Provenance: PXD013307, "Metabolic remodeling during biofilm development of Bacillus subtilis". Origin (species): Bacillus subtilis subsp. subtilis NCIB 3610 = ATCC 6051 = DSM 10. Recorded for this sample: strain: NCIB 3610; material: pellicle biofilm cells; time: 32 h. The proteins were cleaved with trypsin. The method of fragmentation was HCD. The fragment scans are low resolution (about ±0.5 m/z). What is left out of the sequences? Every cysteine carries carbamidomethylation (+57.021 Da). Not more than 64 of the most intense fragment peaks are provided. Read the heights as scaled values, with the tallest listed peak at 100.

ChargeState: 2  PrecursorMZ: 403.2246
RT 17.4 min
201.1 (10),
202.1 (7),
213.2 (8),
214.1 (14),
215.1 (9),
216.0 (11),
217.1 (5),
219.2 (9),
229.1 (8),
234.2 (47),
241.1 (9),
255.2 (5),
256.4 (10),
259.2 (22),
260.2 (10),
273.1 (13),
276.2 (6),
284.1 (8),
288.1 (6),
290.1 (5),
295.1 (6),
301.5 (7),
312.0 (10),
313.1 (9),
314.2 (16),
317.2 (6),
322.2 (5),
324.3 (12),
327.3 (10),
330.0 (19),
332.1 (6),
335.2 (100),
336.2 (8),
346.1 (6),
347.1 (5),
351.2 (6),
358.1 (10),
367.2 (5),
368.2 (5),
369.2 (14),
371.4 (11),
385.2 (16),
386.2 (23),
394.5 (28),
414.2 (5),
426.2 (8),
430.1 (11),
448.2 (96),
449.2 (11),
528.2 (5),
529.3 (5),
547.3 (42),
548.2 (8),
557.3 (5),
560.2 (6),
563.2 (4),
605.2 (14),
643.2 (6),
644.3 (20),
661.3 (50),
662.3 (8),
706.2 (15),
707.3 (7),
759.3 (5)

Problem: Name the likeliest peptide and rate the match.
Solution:
- GSNVITSK (99%)

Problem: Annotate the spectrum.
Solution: 234.2 -> y2, 241.1 -> b3-H2O, 259.2 -> b3, 317.2 -> y3-H2O, 335.2 -> y3, 358.1 -> b4, 448.2 -> y4, 449.2 -> y4 M+1, 547.3 -> y5, 548.2 -> y5 M+1, 644.3 -> y6-NH3, 661.3 -> y6, 662.3 -> y6 M+1

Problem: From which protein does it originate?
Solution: Putative efflux system protein YvrP (yvrP, O35007), residues 184 to 191.

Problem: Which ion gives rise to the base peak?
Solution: For m/z 335.2, the assignment is y3: the last 3 residues (TSK), charge 1+.

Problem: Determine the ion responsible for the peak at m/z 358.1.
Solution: m/z 358.1 is assigned as b4, that is, the first 4 residues (GSNV), charge 1+.

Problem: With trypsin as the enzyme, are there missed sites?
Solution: Missed cleavages: none.